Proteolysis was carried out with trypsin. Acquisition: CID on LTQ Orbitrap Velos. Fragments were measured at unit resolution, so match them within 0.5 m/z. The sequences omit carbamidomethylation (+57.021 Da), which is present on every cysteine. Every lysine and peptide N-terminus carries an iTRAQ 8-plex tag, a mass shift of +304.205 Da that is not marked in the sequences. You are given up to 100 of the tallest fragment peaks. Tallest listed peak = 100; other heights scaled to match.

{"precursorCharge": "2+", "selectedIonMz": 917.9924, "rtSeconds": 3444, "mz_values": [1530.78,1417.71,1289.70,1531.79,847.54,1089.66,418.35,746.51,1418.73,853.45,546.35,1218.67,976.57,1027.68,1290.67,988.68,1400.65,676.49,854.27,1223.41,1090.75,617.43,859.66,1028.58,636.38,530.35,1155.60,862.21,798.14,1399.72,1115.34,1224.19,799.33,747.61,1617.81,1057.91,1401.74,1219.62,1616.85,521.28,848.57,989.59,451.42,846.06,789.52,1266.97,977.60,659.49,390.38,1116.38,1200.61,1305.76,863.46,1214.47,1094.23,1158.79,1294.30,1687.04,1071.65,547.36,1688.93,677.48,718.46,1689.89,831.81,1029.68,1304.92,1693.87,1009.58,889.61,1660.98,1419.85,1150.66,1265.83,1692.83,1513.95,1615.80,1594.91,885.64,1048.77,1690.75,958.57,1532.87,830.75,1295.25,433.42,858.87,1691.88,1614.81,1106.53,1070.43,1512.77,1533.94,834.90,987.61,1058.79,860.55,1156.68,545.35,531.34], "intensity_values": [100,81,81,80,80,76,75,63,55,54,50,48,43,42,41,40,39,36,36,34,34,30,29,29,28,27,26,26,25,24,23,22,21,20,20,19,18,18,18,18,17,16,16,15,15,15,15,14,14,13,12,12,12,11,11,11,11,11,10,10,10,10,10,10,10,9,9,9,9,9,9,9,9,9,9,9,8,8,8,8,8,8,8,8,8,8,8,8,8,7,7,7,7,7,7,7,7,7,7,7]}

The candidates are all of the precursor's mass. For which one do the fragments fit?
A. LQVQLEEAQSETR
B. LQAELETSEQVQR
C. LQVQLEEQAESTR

Choose B, LQAELETSEQVQR.

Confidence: 99%
Peak labels: 1417.71 (y12), 1289.70 (y11), 847.54 (y7), 1089.66 (y9), 418.35 (b1), 746.51 (b4 or y6), 1418.73 (y12+i), 546.35 (b2), 1218.67 (y10), 976.57 (y8), 1290.67 (y11+i), 988.68 (b6), 1090.75 (y9+i), 617.43 (b3), 859.66 (b5), 530.35 (y4), 1399.72 (y12-H2O), 1219.62 (y10+i), 848.57 (y7+i), 989.59 (b6+i), 977.60 (y8+i), 659.49 (y5), 390.38 (a1), 1200.61 (y10-H2O), 1305.76 (b9), 1158.79 (b8-H2O), 1071.65 (b7-H2O or y9-H2O), 547.36 (b2+i), 718.46 (a4), 1660.98 (b12), 958.57 (y8-H2O), 1532.87 (b11), 1533.94 (b11+i), 860.55 (b5+i), 545.35 (y9(2+)), 531.34 (y4+i)